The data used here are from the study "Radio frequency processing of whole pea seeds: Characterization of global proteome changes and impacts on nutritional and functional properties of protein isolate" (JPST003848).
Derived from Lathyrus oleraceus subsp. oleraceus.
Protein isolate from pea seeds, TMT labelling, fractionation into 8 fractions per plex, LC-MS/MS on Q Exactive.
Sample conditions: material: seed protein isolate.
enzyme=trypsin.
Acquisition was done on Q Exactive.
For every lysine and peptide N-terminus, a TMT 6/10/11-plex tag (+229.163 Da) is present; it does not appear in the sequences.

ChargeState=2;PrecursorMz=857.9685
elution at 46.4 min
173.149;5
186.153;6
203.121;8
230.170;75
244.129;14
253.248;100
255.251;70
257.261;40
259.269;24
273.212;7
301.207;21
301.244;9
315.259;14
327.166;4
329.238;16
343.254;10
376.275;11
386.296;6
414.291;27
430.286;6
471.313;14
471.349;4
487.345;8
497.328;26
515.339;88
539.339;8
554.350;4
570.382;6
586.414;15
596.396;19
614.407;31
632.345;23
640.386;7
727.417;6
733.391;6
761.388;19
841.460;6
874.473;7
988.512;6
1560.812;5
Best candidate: LSSDEINSTYK
Chance of being right: 99%
Elemental formula: C69[13C]8H125N15[15N]2O26
Theoretical neutral mass: 1713.9191 Da
Matched intensity: 26%
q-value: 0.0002
Protein match: Sucrose-phosphate synthase (KIW84_041248, A0A9D4X7K4)
Protein's organism: Pisum sativum
Residues whose order the peaks leave open: S3-D4
Ion assignments: 376.275 y(1) | 539.339 y(2) | 640.386 y(3) | 727.417 y(4) | 841.460 y(5) | 343.254 b(1) | 430.286 b(2) | 632.345 b(4) | 761.388 b(5) | 874.473 b(6) | 988.512 b(7) | 315.259 a(1) | 733.391 a(5) | 230.170 tag ion